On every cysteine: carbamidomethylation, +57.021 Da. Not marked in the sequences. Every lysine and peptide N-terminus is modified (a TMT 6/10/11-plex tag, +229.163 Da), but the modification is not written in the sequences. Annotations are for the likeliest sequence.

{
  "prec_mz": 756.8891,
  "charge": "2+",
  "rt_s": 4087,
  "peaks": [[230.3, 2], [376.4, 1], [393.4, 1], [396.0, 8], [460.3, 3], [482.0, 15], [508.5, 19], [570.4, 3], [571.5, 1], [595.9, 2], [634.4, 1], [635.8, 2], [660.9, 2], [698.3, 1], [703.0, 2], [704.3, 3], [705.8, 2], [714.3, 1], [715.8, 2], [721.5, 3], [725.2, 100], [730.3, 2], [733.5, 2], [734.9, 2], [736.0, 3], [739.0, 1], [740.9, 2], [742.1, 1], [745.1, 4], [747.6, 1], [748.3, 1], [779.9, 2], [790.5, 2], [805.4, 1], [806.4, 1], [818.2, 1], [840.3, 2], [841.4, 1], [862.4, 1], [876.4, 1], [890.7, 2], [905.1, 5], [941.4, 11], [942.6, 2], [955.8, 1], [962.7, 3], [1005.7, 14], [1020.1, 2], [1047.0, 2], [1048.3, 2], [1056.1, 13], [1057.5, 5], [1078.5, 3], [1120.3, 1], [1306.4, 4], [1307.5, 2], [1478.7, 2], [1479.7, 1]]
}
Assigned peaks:
y_8 1005.7
b_2 +YD 508.5
b_4 +PV 704.3
Sequence: YDPVWM(ox)TVTR
Probability: 90%
Competing matches: -
Elemental formula: C66[13C]4H106N15[15N]O19S
Calculated monoisotopic mass: 1511.7645 Da
Bond coverage: 2 of 9
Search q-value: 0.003
Species: Homo sapiens
Observed mass: 1511.764 Da
Order taken from the database: Y1-D2, P3-V4, W5-R10

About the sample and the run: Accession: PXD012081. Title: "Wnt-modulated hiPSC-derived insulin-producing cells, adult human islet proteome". Material from Homo sapiens was analysed. Conditions of this sample: run type: fraction series; material: hiPSC-derived pancreatic endocrine cells and adult pancreatic islets (mixed in TMT pool); extract: basic pH reversed-phase peptide fraction. Enzyme used for proteolysis: trypsin. Instrument: Orbitrap Fusion, CID. Fragments were measured at unit resolution, so match them within 0.5 m/z.